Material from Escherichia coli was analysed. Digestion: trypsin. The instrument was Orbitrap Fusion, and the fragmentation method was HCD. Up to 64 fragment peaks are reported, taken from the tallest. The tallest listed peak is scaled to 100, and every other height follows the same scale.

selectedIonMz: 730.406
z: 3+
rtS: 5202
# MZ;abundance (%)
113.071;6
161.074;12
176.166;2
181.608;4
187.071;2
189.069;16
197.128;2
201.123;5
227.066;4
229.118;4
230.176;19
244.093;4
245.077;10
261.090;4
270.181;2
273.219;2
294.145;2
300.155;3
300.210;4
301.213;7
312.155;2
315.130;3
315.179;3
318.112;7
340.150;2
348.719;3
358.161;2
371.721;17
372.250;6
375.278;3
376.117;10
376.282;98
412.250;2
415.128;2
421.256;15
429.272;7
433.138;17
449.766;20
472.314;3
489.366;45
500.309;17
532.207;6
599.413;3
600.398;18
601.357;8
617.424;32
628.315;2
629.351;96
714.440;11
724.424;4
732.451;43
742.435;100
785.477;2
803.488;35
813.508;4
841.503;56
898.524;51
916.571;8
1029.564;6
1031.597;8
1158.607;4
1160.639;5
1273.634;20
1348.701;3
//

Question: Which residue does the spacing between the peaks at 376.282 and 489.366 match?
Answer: A gap of 113.084 fits leucine or isoleucine (L/I), residue mass 113.084.

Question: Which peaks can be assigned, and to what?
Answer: 376.282 -> y_1 +K(+229.16), 489.366 -> y_2 +I, 617.424 -> y_3 +Q, 732.451 -> y_4 +D, 803.488 -> y_5 +A, 916.571 -> y_6 +L, 1031.597 -> y_7 +D, 1160.639 -> y_8 +E, 1348.701 -> y_10 +GM, 301.213 -> b_1 +(+229.16)-A, 372.250 -> b_2 +A, 429.272 -> b_3 +G, 500.309 -> b_4 +A, 629.351 -> b_5 +E, 742.435 -> b_6 +L, 841.503 -> b_7 +V, 898.524 -> b_8 +G, 1029.564 -> b_9 +M, 1158.607 -> b_10 +E, 1273.634 -> b_11 +D, 599.413 -> y_3-H2O, 600.398 -> y_3-NH3, 714.440 -> y_4-H2O, 785.477 -> y_5-H2O, 724.424 -> b_6-H2O, 273.219 -> a_1, 472.314 -> a_4, 601.357 -> a_5, 813.508 -> a_7, 161.074 -> internal-GM-CO, 187.071 -> internal-AD, 189.069 -> internal-GM, 201.123 -> internal-DL-CO, 227.066 -> internal-ED-H2O, 229.118 -> internal-DL, 244.093 -> internal-DQ, 245.077 -> internal-ED, 261.090 -> internal-ME, 270.181 -> internal-LVG, 300.155 -> internal-DLA, 315.130 -> internal-ADQ, 318.112 -> internal-GME, 340.150 -> internal-EDL-H2O, 358.161 -> internal-EDL, 376.117 -> internal-MED, 433.138 -> internal-GMED

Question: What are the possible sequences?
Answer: (+229.16)-AAGAELVGMEDLADQIK(+229.16)
Probability correct: 99%

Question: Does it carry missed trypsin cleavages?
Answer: No, none.

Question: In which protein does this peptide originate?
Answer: Large ribosomal subunit protein uL1 (rplA, P0A7L2), residues 89 to 105.